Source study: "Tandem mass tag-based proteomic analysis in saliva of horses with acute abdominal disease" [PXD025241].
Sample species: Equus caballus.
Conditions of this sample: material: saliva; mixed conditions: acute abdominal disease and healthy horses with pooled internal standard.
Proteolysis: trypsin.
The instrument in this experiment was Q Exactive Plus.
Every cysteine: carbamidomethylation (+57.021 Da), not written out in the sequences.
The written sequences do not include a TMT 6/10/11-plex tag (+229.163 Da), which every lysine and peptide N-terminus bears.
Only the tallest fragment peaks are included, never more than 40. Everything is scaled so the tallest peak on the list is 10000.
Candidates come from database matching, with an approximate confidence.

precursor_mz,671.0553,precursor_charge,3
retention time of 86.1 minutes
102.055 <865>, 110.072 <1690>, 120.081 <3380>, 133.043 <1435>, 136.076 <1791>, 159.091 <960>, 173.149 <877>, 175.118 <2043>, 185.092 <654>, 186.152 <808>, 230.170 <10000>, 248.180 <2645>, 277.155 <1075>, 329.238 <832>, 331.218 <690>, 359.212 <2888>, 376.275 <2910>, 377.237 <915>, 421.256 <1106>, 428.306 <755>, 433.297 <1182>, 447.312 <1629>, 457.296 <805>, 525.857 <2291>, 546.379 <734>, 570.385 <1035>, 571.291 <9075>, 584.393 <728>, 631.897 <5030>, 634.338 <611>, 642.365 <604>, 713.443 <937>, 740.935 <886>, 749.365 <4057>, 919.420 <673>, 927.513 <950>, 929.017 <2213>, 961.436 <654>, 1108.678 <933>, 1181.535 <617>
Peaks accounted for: 230.170 (tag ion), 631.897 (y(7)^2), 749.365 (b(4)), 120.081 (F immonium), 376.275 (y(1)), 525.857 (y(5)^2), 433.297 (y(2)), 377.237 (b(1)), 102.055 (E immonium), 546.379 (y(3)), 961.436 (b(6)), 634.338 (b(3))
Best match: FQEDPDKFLGK
Match confidence: almost certain, 99%
PTMs: only the fixed ones; Chemical formula: C85[13C]12H150N17[15N]3O25; Error: +2.3 ppm; Intensity explained: 44%; Bonds covered: 7 of 10; Cleavage: one end was not made by the enzyme